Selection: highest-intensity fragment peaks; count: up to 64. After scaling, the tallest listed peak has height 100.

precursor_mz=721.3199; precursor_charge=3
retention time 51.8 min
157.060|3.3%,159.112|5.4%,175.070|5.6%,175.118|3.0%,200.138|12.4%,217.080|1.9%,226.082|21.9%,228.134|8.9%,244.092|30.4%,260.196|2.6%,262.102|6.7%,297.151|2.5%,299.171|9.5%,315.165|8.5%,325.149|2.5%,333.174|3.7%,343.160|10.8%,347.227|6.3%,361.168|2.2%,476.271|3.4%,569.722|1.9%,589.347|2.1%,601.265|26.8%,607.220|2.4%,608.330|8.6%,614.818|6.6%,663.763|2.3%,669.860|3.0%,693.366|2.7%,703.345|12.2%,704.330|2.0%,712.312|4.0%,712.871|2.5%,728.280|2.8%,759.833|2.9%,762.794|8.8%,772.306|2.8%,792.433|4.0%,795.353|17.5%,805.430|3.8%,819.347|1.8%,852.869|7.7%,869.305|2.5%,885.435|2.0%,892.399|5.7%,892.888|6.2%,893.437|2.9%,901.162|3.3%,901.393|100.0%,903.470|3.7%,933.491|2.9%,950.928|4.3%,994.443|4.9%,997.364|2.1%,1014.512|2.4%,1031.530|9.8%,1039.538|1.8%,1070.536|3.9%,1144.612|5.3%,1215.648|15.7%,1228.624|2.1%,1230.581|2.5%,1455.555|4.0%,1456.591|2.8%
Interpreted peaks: 260.196 = y2+, 347.227 = y3+, 476.271 = y4+, 589.347 = y5+, 805.430 = y7+, 933.491 = y8+, 1070.536 = y9+, 1230.581 = y10+, 759.833 = y12++, 795.353 = y13++, 852.869 = y14++, 901.393 = y15++, 950.928 = y16++, 994.443 = y17++, 175.070 = b2+, 262.102 = b3+, 361.168 = b4+, 892.399 = y15-H2O++, 892.888 = y15-NH3++, 157.060 = b2-H2O+, 244.092 = b3-H2O+, 343.160 = b4-H2O+, 333.174 = a4+, 217.080 = int(SE)
ID: SSSVPDAC(+57.02)QC(+57.02)HQSELESLK (prob. 0.99)
Error: -1.7 ppm
Bond coverage: 14 of 18

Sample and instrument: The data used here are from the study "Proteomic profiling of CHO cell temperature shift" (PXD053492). The sample originates from Cricetulus griseus. Sample details: strain: CHO-K1 (monoclonal antibody producing); material: cells; medium: SFM-II; treatment: temperature shift to 31 °C. Digested with trypsin. Fragmentation by HCD; spectra measured on Orbitrap Eclipse.